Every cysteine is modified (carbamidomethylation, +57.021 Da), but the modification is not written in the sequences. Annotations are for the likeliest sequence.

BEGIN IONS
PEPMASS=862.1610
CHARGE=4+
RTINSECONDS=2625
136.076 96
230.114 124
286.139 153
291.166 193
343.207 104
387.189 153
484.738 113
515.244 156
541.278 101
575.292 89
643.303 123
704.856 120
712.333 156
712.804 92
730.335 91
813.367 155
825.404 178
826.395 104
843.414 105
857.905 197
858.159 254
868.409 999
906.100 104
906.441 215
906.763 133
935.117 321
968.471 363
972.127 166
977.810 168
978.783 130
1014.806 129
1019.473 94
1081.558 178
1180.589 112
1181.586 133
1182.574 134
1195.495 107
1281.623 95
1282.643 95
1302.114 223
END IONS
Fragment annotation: y3 +SGK at 291.166, y5 +FH at 575.292, y9 at 968.471, y9 2+ at 484.738, y10 +L at 1081.558, y10 2+ at 541.278, y13 2+ +PMV at 704.856, y23 2+ at 1302.114, y23 3+ at 868.409, y24 3+ +I at 906.100, y25 3+ +S at 935.117, y26 3+ +Q at 977.810, b3 +LGD at 286.139, b4 +T at 387.189, b5 +Q at 515.244, b6 +Q at 643.303, b7 +S at 730.335, b8 +I at 843.414, b18 2+ at 1019.473, b7-H2O at 712.333, b8-H2O at 825.404, b8-NH3 at 826.395, prec-NH3 4+ at 857.905, internal TQ at 230.114, imm Y at 136.076, prec-NH3 4+ isotope at 858.159, y24 3+ isotope at 906.441
Rank 1: LGDTQQSIPGNEERFDSYPMVLGAQHFHSGK
Probability correct: 0.90
Monoisotopic mass: 3444.6157 Da; Precursor mass error: -0.2 ppm; Share of listed intensity explained: 77%; Source protein: E3 ubiquitin-protein ligase TRIM21 (TRIM21, P19474); Location: 311-341; Observed mass: 3444.615 Da; Stretches of unproven order: L1-D3, P9-Y18, P19-V21, G23-H26, F27-H28, S29-K31

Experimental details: Derived from Homo sapiens. Conditions of this sample: strain: HEK293T; medium: DMEM with 10% fetal calf serum and 2 mM glutamine; method: Q Exactive, HCD, label-free. Proteolysis was carried out with trypsin. Ions fragmented via HCD.